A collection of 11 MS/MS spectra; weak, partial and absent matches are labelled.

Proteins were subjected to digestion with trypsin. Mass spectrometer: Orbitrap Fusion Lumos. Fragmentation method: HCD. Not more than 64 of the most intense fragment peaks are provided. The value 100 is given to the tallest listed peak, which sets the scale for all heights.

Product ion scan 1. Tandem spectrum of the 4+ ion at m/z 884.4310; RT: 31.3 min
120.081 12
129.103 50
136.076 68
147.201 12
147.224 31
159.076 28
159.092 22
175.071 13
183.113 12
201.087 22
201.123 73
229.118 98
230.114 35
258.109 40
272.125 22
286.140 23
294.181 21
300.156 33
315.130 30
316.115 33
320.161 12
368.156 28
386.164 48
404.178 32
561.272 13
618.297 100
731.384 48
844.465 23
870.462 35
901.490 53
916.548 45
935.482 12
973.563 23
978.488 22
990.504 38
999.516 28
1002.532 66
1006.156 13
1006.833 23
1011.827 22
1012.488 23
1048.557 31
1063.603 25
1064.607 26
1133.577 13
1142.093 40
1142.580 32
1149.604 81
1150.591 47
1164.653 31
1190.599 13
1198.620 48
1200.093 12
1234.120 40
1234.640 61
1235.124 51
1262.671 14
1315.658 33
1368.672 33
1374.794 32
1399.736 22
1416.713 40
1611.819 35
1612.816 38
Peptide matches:
- SSTGAVTTSNYANWVQQKPDHLFTGLIGGTNNR (prob. 0.90)
Modifications: none
Bonds covered: 13 of 32
Identified fragments:
mz,ion
561.27,y5+
618.30,y6+
731.38,y7+
844.47,y8+
901.49,y9+
1002.53,y10+
1149.60,y11+
1262.67,y12+
1399.74,y13+
1611.82,y15+
870.46,y16++
175.07,b2+
404.18,b5+
258.11,b3-H2O+
315.13,b4-H2O+
386.16,b5-H2O+
230.11,int. TGA
120.08,Imm-F
136.08,Imm-Y
159.09,Imm-W
1612.82,y15+ 13C

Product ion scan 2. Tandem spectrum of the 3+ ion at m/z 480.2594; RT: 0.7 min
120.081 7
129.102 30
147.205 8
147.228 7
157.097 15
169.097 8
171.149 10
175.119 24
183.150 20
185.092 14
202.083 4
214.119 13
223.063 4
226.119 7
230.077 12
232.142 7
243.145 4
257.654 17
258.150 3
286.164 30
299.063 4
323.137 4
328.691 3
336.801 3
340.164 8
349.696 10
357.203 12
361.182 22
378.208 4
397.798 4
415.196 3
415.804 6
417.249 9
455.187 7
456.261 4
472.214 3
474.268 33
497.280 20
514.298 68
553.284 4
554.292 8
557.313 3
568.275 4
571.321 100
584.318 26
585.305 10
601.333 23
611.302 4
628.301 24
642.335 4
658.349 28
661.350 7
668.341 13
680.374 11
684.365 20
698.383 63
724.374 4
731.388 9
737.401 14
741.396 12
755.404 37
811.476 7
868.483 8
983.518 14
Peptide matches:
- VNNKD[Carbamidomethyl]LPSPIER (prob. 0.50)
- VNNKDLPSPIE[Carbamidomethyl]R (prob. 0.25)
Identified fragments (first sequence):
mz,ion
175.12,y1+
417.25,y3+
514.30,y4+
257.65,y4++
601.33,y5+
698.38,y6+
349.70,y6++
811.48,y7+
983.52,y8+
214.12,b2+
456.26,b4+
628.30,b5+
741.40,b6+
497.28,y4-NH3+
680.37,y6-H2O+
661.35,y11-H2O++
724.37,b6-NH3+
415.20,int. NKD[Carbamidomethyl]

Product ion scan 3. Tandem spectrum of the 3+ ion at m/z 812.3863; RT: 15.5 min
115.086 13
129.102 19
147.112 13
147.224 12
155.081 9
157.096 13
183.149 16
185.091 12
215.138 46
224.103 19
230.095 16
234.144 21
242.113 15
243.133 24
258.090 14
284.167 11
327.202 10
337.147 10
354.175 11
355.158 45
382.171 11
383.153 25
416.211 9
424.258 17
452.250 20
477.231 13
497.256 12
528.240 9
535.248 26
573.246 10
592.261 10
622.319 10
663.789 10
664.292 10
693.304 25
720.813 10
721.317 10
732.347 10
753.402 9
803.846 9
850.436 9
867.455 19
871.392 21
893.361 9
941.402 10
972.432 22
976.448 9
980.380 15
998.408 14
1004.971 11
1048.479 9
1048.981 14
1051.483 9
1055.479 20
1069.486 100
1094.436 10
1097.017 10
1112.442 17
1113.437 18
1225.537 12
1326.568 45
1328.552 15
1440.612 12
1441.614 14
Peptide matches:
- LEPSGPISTINPC[Carbamidomethyl]PPC[Propionamide]KEC[Carbamidomethyl]HK (prob. 0.70)
Identified fragments:
mz,ion
147.11,y1+
284.17,y2+
573.25,y4+
972.43,y7+
1069.49,y8+
535.25,y8++
1326.57,y10+
663.79,y10++
1440.61,y11+
720.81,y11++
871.39,y14++
976.45,y16++
1004.97,y17++
1048.48,y18++
1097.02,y19++
243.13,b2+
129.10,y1-H2O+
1051.48,y8-H2O+
215.14,a2+
224.10,int. PSG-H2O
242.11,int. PSG
416.21,int. STIN
452.25,int. PSGPI
497.26,int. PPC[Propionamide]K
664.29,y10++ 13C
721.32,y11++ 13C
1048.98,y18++ 13C
1441.61,y11+ 13C

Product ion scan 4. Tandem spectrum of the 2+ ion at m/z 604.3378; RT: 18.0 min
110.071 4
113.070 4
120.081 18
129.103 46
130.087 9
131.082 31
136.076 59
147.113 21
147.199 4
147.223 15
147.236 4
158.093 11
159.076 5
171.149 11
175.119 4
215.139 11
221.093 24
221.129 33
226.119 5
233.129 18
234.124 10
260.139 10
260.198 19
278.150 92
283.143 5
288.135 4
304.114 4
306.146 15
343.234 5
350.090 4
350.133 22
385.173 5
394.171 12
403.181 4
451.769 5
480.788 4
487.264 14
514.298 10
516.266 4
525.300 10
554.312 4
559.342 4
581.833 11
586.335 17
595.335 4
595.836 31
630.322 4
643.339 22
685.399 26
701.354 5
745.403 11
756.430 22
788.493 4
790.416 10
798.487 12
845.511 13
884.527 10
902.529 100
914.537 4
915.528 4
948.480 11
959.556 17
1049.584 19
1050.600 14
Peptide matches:
- [Carbamidomethyl]-TFGGGTKLEIK (prob. 0.70)
Identified fragments:
mz,ion
147.11,y1+
260.20,y2+
788.49,y7+
845.51,y8+
902.53,y9+
451.77,y9++
525.30,y10++
159.08,b1+
306.15,b2+
948.48,b9+
129.10,y1-H2O+
130.09,y1-NH3+
884.53,y9-H2O+
288.14,b2-H2O+
131.08,a1+
278.15,a2+
595.34,precursor-H2O++
343.23,int. TKL
120.08,Imm-F

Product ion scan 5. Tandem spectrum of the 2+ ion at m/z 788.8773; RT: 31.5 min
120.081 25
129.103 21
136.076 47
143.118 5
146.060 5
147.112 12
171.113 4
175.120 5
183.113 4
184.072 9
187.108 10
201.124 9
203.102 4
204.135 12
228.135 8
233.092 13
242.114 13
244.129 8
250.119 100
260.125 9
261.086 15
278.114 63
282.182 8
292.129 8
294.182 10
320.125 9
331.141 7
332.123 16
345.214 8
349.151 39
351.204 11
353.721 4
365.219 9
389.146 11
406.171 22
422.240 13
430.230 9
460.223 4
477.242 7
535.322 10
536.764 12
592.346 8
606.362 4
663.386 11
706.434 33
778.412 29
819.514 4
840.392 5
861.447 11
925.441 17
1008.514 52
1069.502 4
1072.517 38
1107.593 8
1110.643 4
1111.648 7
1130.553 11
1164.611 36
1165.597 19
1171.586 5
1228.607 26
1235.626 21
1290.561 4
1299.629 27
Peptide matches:
- NYAGVFM[Oxidation]D[Carbamidomethyl]AGLAFK (prob. 0.25)
- NYAGVFM[Oxidation]DAGLAFK[Carbamidomethyl] (prob. 0.20)
Identified fragments (first sequence):
mz,ion
147.11,y1+
294.18,y2+
365.22,y3+
535.32,y5+
606.36,y6+
778.41,y7+
925.44,y8+
1072.52,y9+
536.76,y9++
1171.59,y10+
1228.61,y11+
1299.63,y12+
278.11,b2+
349.15,b3+
406.17,b4+
129.10,y1-H2O+
861.45,y8-CH4SO+
1008.51,y9-CH4SO+
1107.59,y10-CH4SO+
1164.61,y11-CH4SO+
261.09,b2-NH3+
331.14,b3-H2O+
332.12,b3-NH3+
389.15,b4-NH3+
250.12,a2+
143.12,int. GL-CO
171.11,int. GL
228.14,int. AGV
292.13,int. YAG
120.08,Imm-F
136.08,Imm-Y

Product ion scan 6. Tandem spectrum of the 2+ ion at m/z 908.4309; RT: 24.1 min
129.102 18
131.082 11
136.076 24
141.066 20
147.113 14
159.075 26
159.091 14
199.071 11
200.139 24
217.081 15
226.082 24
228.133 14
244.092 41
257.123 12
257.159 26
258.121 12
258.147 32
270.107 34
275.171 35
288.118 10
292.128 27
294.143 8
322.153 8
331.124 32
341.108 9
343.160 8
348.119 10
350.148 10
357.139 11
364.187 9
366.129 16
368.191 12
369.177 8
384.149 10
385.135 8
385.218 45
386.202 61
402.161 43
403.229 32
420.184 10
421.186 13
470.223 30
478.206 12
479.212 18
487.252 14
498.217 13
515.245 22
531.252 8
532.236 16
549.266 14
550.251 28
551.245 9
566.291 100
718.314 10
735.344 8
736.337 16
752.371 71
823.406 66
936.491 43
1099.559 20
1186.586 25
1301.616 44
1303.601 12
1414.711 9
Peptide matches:
- ASENIDSYLAWYQQK (prob. 0.75)
Identified fragments:
mz,ion
147.11,y1+
275.17,y2+
403.23,y3+
566.29,y4+
752.37,y5+
823.41,y6+
936.49,y7+
1099.56,y8+
1186.59,y9+
1301.62,y10+
159.08,b2+
288.12,b3+
402.16,b4+
515.25,b5+
129.10,y1-H2O+
257.16,y2-H2O+
258.15,y2-NH3+
385.22,y3-H2O+
386.20,y3-NH3+
549.27,y4-NH3+
735.34,y5-NH3+
141.07,b2-H2O+
270.11,b3-H2O+
384.15,b4-H2O+
385.14,b4-NH3+
498.22,b5-NH3+
131.08,a2+
487.25,a5+
199.07,int. SE-H2O
200.14,int. NI-CO
217.08,int. SE
226.08,int. EN-H2O
228.13,int. NI
244.09,int. EN
257.12,int. QQ
258.12,int. AW
292.13,int. YQ
322.15,int. WY-CO
331.12,int. SEN
343.16,int. NID
348.12,int. DSY-H2O
350.15,int. WY
364.19,int. SYL
366.13,int. DSY
420.18,int. YQQ
421.19,int. AWY
478.21,int. WYQ
479.21,int. IDSY
136.08,Imm-Y
159.09,Imm-W

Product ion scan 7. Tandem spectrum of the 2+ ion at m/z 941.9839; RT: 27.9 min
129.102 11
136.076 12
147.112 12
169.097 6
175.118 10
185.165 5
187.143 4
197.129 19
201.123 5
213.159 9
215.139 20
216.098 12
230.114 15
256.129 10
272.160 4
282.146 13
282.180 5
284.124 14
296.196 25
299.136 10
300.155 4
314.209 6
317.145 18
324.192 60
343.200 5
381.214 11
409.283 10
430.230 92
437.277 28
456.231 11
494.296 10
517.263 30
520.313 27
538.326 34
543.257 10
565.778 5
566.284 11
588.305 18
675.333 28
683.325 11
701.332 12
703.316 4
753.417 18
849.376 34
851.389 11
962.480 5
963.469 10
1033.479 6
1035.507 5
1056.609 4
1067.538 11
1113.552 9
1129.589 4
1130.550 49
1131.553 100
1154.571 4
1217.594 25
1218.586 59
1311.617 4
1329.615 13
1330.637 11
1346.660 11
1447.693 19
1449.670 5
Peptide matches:
- GQ[Ammonia-loss]IVLTQSPAVMSASPGEK (prob. 0.40)
Identified fragments:
mz,ion
147.11,y1+
430.23,y4+
517.26,y5+
588.31,y6+
675.33,y7+
282.15,b3+
381.21,b4+
494.30,b5+
129.10,y1-H2O+

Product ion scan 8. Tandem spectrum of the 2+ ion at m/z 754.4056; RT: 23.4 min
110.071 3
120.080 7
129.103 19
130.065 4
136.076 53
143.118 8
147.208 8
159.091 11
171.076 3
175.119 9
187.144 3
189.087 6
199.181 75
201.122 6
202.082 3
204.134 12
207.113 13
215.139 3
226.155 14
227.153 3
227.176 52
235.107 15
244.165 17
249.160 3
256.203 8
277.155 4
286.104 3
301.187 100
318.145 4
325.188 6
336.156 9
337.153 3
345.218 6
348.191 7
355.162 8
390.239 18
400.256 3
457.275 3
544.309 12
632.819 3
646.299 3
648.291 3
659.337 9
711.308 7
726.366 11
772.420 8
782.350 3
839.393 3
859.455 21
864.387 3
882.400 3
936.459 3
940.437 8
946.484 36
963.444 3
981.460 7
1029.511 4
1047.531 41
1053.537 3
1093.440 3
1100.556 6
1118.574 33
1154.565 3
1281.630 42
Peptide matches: none found

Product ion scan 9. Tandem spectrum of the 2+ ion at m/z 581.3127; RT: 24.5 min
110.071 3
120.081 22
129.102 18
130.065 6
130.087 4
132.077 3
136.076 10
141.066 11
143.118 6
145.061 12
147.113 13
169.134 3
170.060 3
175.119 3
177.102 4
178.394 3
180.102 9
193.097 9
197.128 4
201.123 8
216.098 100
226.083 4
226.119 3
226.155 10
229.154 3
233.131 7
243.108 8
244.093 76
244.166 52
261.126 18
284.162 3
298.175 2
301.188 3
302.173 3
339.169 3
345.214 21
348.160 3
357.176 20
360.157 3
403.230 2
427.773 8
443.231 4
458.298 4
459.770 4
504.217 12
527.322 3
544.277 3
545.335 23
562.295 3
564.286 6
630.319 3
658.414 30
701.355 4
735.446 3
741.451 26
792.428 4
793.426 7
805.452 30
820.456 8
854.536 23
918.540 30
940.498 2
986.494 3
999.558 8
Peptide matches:
- D[Carbamidomethyl]ALM[Oxidation]ISLTPK (prob. 0.40)
- [Carbamidomethyl]-DALM[Oxidation]ISLTPK (prob. 0.30)
Identified fragments (first sequence):
mz,ion
147.11,y1+
244.17,y2+
345.21,y3+
458.30,y4+
545.34,y5+
658.41,y6+
805.45,y7+
403.23,y7++
918.54,y8+
459.77,y8++
244.09,b2+
357.18,b3+
504.22,b4+
129.10,y1-H2O+
130.09,y1-NH3+
226.16,y2-H2O+
527.32,y5-H2O+
741.45,y7-CH4SO+
854.54,y8-CH4SO+
427.77,y8-CH4SO++
226.08,b2-H2O+
339.17,b3-H2O+
145.06,a1+
216.10,a2+
201.12,int. IS
233.13,int. LM[Oxidation]-CO
261.13,int. LM[Oxidation]
284.16,int. SLT-H2O
302.17,int. SLT
348.16,int. M[Oxidation]IS

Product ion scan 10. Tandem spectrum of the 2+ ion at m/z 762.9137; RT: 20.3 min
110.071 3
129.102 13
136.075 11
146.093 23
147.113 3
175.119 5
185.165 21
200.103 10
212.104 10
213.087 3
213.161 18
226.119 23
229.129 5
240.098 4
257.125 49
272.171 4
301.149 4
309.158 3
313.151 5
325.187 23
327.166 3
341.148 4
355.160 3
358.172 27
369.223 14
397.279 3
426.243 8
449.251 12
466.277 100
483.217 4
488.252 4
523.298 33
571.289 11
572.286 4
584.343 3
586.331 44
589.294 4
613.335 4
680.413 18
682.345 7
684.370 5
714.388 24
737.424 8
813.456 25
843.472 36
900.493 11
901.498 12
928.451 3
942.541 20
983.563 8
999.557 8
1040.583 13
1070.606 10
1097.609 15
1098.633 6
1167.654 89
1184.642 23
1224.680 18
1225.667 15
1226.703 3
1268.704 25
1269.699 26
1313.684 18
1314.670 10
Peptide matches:
- [Carbamidomethyl]-AQTPQVYTIPPPR (prob. 0.70)
Identified fragments:
mz,ion
175.12,y1+
272.17,y2+
369.22,y3+
466.28,y4+
680.41,y6+
843.47,y7+
942.54,y8+
1070.61,y9+
1167.65,y10+
1268.70,y11+
257.13,b2+
358.17,b3+
682.35,b6+
449.25,y4-NH3+
240.10,b2-NH3+
341.15,b3-NH3+
928.45,b8-H2O+
229.13,a2+
226.12,int. PQ
309.16,int. QTP-H2O
325.19,int. PQV
327.17,int. QTP
488.25,int. PQVY
589.29,int. PQVYT
136.08,Imm-Y
1269.70,y11+ 13C

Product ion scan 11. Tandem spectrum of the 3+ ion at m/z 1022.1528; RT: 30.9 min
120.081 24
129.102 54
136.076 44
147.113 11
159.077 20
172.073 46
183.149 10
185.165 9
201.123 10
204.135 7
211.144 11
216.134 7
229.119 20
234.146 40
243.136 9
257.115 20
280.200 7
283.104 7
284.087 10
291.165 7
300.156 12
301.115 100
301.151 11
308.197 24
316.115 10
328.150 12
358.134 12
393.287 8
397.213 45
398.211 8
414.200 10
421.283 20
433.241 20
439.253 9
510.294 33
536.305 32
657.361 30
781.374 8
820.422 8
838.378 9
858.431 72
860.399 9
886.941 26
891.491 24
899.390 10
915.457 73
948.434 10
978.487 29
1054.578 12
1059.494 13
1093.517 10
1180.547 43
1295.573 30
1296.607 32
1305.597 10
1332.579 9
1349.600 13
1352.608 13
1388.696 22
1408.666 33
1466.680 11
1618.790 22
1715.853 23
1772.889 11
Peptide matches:
- NGELEQD[Carbamidomethyl]YKNTPPILDSDGTYFLYSK (prob. 0.30)
- NGELE[Carbamidomethyl]QDYKNTPPILDSDGTYFLYSK (prob. 0.25)
- NGELEQDYK[Carbamidomethyl]NTPPILDSDGTYFLYSK (prob. 0.15)
Identified fragments (first sequence):
mz,ion
147.11,y1+
234.15,y2+
397.21,y3+
510.29,y4+
657.36,y5+
820.42,y6+
978.49,y8+
1093.52,y9+
1180.55,y10+
1295.57,y11+
1408.67,y12+
1618.79,y14+
1715.85,y15+
858.43,y15++
172.07,b2+
301.12,b3+
414.20,b4+
1349.60,b11+
129.10,y1-H2O+
216.13,y2-H2O+
1466.68,y25-H2O++
283.10,b3-H2O+
284.09,b3-NH3+
1332.58,b11-NH3+
159.08,int. GT
183.15,int. PI-CO
201.12,int. LD-CO
211.14,int. PI
229.12,int. LD
243.14,int. EL
300.16,int. GEL
308.20,int. PPI
421.28,int. PPIL
439.25,int. PILD
536.31,int. PPILD
120.08,Imm-F
136.08,Imm-Y